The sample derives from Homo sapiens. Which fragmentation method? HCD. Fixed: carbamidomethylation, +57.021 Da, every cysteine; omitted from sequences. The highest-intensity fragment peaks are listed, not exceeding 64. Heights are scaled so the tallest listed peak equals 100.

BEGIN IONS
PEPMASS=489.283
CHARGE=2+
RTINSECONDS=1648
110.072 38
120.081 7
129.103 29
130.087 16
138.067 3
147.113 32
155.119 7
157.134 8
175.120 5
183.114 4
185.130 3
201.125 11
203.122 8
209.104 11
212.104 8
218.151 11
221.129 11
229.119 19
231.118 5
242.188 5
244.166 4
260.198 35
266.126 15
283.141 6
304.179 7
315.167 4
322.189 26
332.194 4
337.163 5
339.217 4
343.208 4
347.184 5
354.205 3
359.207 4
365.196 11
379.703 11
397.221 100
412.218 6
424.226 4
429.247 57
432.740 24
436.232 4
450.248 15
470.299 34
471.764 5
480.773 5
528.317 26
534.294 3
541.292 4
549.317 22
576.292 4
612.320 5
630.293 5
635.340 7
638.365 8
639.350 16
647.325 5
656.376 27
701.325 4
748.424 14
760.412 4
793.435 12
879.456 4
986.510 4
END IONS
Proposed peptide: LAHQVPNAK [99%]
Modified residues: none
Formula: C43H72N14O12
Monoisotopic mass: 976.5454 Da
Matched intensity: 69%
Cleavages seen: 8 of 8
Protein match: Ribosome biogenesis protein NOP53 (NOP53, Q9NZM5)
Position in protein: 135-143
Stretches of unproven order: none
Matched peaks: y1 at 147.113 | y2 at 218.151 | y3 at 332.194 | y4 at 429.247 | y5 at 528.317 | y6 at 656.376 | y7 at 793.435 | y7 2+ at 397.221 | y8 2+ at 432.740 | b2 at 185.130 | b3 at 322.189 | b4 at 450.248 | b5 at 549.317 | b7 at 760.412 | y1-H2O at 129.103 | y1-NH3 at 130.087 | y2-NH3 at 201.125 | y3-NH3 at 315.167 | y4-NH3 at 412.218 | y6-NH3 at 639.350 | y8-NH3 2+ at 424.226 | b3-H2O at 304.179 | a2 at 157.134 | prec-NH3 2+ at 480.773 | int AH at 209.104 | int PN at 212.104 | int HQ at 266.126 | int PNA at 283.141 | int AHQ at 337.163 | int HQV at 365.196 | int AHQV at 436.232 | Imm-H at 110.072